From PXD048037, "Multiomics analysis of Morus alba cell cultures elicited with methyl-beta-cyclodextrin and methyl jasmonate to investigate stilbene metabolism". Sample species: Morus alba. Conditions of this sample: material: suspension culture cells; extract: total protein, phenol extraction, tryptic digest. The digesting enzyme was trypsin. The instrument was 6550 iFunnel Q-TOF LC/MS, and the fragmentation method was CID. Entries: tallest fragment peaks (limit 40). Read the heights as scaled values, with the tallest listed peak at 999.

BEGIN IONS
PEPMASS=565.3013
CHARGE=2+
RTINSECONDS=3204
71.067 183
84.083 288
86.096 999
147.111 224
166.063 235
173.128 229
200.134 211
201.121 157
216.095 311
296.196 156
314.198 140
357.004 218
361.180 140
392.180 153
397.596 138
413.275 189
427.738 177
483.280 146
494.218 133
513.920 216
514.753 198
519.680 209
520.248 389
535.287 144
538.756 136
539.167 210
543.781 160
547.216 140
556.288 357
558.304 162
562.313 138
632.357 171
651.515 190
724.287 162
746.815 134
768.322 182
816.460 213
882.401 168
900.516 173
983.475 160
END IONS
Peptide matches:
1) TNMHLSWIK: 65%
2) other: 35%
Measured neutral mass: 1128.588 Da
Annotation: immonium L/I at 86.096, prec-H2O^2 at 556.288, b2 at 216.095, y1 at 147.111, b8 at 983.475